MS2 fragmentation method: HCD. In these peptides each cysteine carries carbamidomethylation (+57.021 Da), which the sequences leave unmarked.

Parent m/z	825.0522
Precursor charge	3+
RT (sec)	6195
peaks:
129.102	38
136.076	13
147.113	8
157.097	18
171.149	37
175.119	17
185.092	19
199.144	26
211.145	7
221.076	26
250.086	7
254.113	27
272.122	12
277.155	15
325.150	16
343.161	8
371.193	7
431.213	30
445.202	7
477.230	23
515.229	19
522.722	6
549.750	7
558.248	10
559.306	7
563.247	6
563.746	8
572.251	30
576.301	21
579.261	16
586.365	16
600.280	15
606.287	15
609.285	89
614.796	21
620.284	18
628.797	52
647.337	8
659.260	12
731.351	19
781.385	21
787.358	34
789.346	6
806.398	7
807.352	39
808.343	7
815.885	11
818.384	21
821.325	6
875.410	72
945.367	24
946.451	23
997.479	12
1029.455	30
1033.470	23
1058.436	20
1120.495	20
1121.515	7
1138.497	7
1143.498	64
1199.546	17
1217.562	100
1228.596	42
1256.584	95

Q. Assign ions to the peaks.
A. y2 +SD (221.076), y4 +PL (431.213), y5 +K (559.306), y7 +GD (731.351), y8 +S (818.384), y9 +G (875.410), y10 +A (946.451), y11 +S (1033.470), y12 +S (1120.495), y13 +P (1217.562), y13^2+ (609.285), b2 +VV (199.144), b4 +GD (371.193), b10 (1029.455), b10^2+ (515.229), b11 +N (1143.498), b11^2+ (572.251), b12 +L (1256.584), b12^2+ (628.797), y13-H2O (1199.546), y13-H2O^2+ (600.280), b11-H2O^2+ (563.247), b11-NH3^2+ (563.746), b12-NH3^2+ (620.284), a2 (171.149), int VG-CO (129.102), int VG (157.097), int PS (185.092), int LP (211.145), int VGD (272.122), int DNL (343.161)

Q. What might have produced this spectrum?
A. VVGDRENGSDNLPSSAGSGDKPLSD [99%]